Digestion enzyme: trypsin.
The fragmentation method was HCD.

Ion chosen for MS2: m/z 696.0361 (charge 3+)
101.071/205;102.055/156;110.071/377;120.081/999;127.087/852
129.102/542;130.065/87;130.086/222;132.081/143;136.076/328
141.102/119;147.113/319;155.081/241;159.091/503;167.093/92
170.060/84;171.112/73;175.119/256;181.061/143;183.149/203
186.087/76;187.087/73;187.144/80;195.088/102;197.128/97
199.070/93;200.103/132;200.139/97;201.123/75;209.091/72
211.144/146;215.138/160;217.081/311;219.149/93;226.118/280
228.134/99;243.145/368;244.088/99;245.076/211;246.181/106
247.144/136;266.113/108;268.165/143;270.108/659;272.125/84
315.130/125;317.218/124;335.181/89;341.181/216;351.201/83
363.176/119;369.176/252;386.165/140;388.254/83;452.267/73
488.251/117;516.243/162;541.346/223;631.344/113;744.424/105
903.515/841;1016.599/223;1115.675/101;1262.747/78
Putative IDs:
1. VGDGFSEGVVQGPLINEAAVK (confidence 0.90)
Modified residues: none
Chemical formula: C92H148N24O31
Calculated monoisotopic mass: 2085.0742 Da
Intensity explained: 26%
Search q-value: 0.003
Observed mass: 2085.086 Da
Assigned peaks: {"imm. F": 120.08, "a2+": 129.10, "y1+": 147.11, "y1-NH3+": 130.09, "imm. Q": 101.07, "imm. E": 102.06, "int(GPL)": 268.17, "int(NEAA)": 386.17, "int(NEA)": 315.13, "y3+": 317.22, "y6+": 631.34, "y2+": 246.18, "y7+": 744.42, "b3+": 272.13, "y4+": 388.25}